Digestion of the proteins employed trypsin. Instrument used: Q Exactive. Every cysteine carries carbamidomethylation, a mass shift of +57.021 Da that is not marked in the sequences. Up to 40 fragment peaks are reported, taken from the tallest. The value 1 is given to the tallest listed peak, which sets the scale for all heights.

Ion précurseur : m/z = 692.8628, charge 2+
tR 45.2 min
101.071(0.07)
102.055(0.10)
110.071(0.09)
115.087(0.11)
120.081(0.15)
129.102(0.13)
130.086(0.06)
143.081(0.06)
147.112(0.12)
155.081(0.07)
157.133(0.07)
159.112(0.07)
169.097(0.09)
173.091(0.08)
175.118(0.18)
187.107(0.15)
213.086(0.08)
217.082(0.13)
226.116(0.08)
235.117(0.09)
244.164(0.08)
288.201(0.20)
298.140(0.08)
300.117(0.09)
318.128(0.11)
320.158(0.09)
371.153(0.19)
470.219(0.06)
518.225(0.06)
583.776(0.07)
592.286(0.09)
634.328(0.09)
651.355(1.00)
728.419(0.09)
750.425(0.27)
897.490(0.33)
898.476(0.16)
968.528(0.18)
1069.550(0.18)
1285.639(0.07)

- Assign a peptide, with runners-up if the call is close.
  VSETAFVPHELR - 0.99

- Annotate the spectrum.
    175.118 y1
  288.201 y2
  651.355 y5
  750.425 y6
  897.490 y7
  968.528 y8
  1285.639 y11
  187.107 b2
  634.328 y5-NH3
  169.097 b2-H2O
  298.140 b3-H2O
  470.219 b5-H2O
  159.112 a2
  155.081 int(TA-H2O)
  173.091 int(TA)
  217.082 int(SE)
  235.117 int(PH)
  300.117 int(SET-H2O)
  318.128 int(SET)
  320.158 int(TAF)
  102.055 imm. E
  110.071 imm. H
  120.081 imm. F

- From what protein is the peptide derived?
  Uncharacterized protein (NITMOv2_0909, A0A0K2G8Q7), residues 62 to 73.

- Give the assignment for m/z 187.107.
  The ion at m/z 187.107 is b2, corresponding to the first 2 residues (VS), charge 1+.

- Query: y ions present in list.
  y1, y2, y5, y6, y7, y8 and y11.